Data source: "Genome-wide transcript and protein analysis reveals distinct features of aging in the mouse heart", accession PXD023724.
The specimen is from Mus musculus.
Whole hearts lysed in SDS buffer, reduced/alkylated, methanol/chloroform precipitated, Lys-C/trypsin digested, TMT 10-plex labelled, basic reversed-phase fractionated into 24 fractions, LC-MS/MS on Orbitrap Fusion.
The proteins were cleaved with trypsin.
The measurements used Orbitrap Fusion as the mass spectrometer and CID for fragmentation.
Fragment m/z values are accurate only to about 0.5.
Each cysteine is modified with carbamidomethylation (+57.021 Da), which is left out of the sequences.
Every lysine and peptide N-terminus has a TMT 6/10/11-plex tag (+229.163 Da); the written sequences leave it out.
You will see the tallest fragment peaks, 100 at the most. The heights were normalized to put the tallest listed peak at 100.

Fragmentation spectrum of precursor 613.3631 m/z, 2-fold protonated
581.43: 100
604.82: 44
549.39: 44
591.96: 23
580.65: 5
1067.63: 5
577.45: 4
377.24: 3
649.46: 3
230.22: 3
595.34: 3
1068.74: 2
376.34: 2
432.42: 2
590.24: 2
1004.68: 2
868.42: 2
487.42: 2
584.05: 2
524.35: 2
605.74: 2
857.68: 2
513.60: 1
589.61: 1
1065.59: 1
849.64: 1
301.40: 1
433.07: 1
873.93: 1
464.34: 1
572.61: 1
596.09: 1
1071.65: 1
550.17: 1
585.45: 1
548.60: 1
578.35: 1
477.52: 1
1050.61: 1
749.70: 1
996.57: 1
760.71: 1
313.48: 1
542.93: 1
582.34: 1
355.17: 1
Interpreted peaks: 376.34 y(1), 377.24 b(1), 549.39 a(3), 577.45 b(3), 604.82 precursor-H2O 2+, 649.46 y(4)
Sequence: M(ox)SIATTK, high
Mods: oxidation on M1; Formula: C47[13C]8H98N10[15N]2O16S; Theoretical neutral mass: 1224.7154 Da; Mass error: -3.0 ppm; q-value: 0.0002; Precursor neutral mass: 1224.712 Da